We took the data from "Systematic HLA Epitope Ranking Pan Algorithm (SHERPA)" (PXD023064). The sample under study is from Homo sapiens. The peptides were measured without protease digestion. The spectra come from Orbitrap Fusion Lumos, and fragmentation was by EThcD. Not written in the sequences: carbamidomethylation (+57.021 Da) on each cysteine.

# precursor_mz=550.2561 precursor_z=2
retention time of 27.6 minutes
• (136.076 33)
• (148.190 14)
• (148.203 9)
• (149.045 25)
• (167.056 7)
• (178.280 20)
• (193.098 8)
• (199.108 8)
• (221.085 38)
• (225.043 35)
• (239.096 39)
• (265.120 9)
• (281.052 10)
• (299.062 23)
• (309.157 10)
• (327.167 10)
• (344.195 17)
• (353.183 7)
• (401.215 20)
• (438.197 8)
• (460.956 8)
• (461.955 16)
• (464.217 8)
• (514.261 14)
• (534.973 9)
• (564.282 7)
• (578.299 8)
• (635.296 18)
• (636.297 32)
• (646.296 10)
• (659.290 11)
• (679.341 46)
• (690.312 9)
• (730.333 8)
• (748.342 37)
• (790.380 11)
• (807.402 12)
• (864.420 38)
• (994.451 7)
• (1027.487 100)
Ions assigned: 438.197 -> y4, 636.297 -> y6 +PT, 748.342 -> z7, 265.120 -> b2 +YT, 464.217 -> b4 +AQ, 790.380 -> b7 +PTQ, 353.183 -> c3 +YTA, 578.299 -> c5 +QP, 679.341 -> c6 +T, 807.402 -> c7 +Q, 864.420 -> c8 +G, 1027.487 -> c9 +Y, 199.108 -> internal PT, 309.157 -> internal QPT-H2O, 327.167 -> internal QPT, 136.076 -> immonium Y
Proposed peptides:
1. YTAQPTQGYA (confidence 99%)
Mods: none
Chemical formula: C49H70N12O17
Calculated mass: 1098.4982 Da
Precursor mass error: -0.5 ppm
Explained intensity: 49%
Organism: Homo sapiens